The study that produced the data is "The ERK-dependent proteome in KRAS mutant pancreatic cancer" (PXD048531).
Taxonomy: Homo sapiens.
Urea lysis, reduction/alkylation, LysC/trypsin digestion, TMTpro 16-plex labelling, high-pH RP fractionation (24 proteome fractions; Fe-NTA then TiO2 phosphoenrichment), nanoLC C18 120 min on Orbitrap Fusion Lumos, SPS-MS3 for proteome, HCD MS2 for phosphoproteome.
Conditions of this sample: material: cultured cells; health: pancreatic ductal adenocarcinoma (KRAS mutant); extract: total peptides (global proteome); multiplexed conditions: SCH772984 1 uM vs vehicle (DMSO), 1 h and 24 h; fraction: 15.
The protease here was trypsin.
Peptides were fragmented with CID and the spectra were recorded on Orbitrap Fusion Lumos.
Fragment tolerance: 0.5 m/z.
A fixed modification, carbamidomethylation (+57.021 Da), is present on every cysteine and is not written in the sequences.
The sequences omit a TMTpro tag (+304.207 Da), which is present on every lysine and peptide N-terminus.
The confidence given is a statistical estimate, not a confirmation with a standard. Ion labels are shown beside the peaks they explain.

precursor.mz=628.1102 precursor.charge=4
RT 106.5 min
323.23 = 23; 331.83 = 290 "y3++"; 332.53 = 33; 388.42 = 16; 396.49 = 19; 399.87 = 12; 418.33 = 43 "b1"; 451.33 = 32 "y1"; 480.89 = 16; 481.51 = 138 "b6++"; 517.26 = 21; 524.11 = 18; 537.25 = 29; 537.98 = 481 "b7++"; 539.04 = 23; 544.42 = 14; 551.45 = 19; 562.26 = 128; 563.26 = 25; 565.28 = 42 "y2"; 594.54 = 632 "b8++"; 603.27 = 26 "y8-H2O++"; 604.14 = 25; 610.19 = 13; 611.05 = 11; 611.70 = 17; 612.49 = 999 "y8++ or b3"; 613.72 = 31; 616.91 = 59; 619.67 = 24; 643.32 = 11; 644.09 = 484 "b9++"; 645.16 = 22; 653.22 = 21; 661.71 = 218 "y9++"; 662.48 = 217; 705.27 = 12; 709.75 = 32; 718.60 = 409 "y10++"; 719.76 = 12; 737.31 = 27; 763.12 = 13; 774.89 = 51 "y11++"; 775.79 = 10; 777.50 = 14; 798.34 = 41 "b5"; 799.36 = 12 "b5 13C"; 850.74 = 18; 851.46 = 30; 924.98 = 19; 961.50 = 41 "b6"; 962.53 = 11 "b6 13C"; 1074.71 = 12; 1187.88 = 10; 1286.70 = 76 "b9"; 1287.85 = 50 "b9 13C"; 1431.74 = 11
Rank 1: LPPGEYILVPSTFEPNK
Confidence: 99%
Elemental formula: C106[13C]14H187N21[15N]4O32
Share of listed intensity explained: 79%
Backbone bonds with an ion: 9 of 16